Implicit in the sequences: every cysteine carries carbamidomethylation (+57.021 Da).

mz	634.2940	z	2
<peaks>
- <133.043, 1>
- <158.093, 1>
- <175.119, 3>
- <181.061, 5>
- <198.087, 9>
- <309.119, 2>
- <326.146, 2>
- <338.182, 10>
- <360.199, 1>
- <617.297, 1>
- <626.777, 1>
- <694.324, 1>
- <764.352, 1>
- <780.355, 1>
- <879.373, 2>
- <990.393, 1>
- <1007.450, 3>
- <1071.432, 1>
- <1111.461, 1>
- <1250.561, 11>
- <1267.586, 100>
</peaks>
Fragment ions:
175.119,y1+ +R
360.199,y3+ +NA
617.297,y6+ +GAE
780.355,y7+ +Y
326.146,b5++
158.093,y1-NH3+
1267.586,precursor+
Candidate: RAMEYGAENAR 0.90
Modifications: none
Chemical formula: C51H82N18O18S
Calculated monoisotopic mass: 1266.5775 Da
Precursor error: -3.2 ppm
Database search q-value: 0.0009
From protein: Argininosuccinate synthase (argG, A0A7H8UCH7)
Location: 59-69
Taxon: Enterobacter cloacae

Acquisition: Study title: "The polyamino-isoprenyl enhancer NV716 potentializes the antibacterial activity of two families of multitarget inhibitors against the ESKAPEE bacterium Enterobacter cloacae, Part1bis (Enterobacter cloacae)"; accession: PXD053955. Species sampled: Enterobacter cloacae. Cleaved with trypsin. Recorded on Q Exactive Plus. Peaks come from MaxQuant's processed lists, in which most multiply charged fragments are given as 1+.